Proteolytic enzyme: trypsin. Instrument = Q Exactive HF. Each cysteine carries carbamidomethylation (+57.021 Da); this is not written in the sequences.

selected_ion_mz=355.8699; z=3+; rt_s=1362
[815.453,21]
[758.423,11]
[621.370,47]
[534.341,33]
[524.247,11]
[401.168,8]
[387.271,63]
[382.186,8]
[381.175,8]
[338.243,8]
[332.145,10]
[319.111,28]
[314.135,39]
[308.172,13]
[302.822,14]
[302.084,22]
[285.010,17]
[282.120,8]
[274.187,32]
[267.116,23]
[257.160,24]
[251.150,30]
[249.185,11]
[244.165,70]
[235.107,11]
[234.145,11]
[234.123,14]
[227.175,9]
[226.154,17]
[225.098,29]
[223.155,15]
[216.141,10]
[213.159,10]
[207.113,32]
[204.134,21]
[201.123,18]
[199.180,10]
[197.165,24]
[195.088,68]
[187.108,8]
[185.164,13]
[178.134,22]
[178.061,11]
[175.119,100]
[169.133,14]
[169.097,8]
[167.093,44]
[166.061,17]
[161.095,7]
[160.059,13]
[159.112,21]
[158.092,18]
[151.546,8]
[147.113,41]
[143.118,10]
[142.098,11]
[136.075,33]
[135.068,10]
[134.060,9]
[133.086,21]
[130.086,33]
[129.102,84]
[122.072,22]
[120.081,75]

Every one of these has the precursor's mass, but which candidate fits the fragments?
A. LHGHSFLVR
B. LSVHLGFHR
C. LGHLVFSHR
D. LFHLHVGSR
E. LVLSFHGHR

Option A.

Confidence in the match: 99%
What each peak is:
- 120.081: F immonium
- 158.092: y1-NH3
- 175.119: y1
- 223.155: a2
- 251.150: b2
- 257.160: y2-NH3
- 274.187: y2
- 282.120: internal GHS
- 308.172: b3
- 332.145: internal HGH
- 387.271: y3
- 534.341: y4
- 621.370: y5
- 758.423: y6
- 815.453: y7